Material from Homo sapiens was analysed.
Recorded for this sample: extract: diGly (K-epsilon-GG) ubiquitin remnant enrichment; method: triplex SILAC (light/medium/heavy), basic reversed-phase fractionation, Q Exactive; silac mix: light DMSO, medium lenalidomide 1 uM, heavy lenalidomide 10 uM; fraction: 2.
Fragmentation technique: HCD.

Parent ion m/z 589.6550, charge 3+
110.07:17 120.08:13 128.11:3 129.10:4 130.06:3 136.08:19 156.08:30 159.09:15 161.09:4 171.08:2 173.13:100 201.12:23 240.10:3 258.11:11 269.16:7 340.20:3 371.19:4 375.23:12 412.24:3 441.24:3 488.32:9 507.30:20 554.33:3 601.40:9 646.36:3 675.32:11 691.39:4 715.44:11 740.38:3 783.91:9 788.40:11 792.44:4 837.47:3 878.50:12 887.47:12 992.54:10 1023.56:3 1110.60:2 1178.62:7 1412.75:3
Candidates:
1. SLSTSLWSLTHLTALH, probability 0.99
Mods: none | Theoretical neutral mass: 1765.9363 Da | Precursor error: +3.9 ppm | Matched intensity: 57% | Cleavages seen: 11 of 15 | Species: Homo sapiens | Residues the ladder does not order: S1-L2, S3-S5, S8-L9
Peak identities: 110.07 (immonium H), 156.08 (y(1)), 159.09 (immonium W), 173.13 (a(2)), 201.12 (b(2)), 269.16 (y(2)), 340.20 (y(3)), 371.19 (b(4)-H2O), 441.24 (y(4)), 554.33 (y(5)), 646.36 (y(11)++), 691.39 (y(6)), 783.91 (y(14)++), 792.44 (y(7)), 992.54 (y(9)), 1178.62 (y(10))
Probable co-eluting peptide: QNRFEIVYNLLSLR (3+), giving 375.23 (y(3)), 488.32 (y(4)), 601.40 (y(5)), 675.32 (b(5)), 715.44 (y(6)), 788.40 (b(6)), 878.50 (y(7)), 887.47 (b(7))